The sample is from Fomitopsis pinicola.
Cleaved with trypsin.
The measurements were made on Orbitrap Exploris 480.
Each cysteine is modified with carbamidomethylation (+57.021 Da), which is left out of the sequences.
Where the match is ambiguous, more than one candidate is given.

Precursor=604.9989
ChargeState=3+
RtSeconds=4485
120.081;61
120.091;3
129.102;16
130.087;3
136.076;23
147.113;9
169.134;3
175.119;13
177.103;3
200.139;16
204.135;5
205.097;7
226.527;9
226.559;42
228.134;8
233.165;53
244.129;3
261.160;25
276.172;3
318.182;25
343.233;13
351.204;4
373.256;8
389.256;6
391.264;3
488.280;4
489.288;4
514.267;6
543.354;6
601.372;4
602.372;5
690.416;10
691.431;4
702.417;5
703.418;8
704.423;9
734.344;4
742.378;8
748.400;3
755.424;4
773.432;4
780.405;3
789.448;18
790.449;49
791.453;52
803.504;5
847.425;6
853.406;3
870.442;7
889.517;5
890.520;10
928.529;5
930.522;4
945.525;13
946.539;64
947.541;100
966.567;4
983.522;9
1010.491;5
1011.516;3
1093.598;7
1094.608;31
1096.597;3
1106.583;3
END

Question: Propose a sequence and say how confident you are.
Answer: IKSM(+15.99)EEIYLFSLPVK
Certainty: confident, 99%

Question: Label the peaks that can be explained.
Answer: {"120.08": "immonium F", "129.10": "y1-H2O", "130.09": "y1-NH3", "136.08": "immonium Y", "147.11": "y1", "343.23": "y3", "543.35": "y5", "690.42": "y6", "734.34": "b6", "803.50": "y7", "847.43": "b7", "966.57": "y8", "1010.49": "b8"}
Probably mixed in: NLLQEVYFGK, 2+, precursor 605.83. Ions: y2 204.14, b2 228.13, y3 351.20, y4 514.27, y6 742.38, y7 870.44, y8 983.52